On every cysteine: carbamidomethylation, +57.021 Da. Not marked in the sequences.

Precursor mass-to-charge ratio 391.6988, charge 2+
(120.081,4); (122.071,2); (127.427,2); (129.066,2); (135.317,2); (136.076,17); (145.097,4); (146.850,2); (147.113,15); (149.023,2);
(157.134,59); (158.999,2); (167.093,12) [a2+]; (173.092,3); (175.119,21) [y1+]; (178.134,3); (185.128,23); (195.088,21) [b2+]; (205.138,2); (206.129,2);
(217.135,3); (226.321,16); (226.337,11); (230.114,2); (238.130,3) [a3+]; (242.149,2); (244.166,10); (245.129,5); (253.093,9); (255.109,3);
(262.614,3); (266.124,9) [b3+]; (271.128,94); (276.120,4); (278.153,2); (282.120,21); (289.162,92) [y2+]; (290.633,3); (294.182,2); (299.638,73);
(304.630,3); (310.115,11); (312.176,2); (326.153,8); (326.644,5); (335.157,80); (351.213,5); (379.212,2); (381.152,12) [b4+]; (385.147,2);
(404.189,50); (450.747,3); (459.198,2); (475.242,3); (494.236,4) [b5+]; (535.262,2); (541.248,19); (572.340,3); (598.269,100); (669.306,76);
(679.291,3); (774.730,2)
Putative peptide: HGADINR 90%
PTMs: none | Calculated mass: 781.3831 Da | Share of listed intensity explained: 18% | Bond coverage: 5 of 6 | Measured neutral mass: 781.383 Da | Stretches of unproven order: H1-G2

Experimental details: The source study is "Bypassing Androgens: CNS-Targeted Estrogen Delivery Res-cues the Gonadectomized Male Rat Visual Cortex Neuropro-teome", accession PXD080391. The sample material stems from Rattus norvegicus. Proteolytic enzyme: trypsin. Instrument of acquisition: Orbitrap Exploris 480.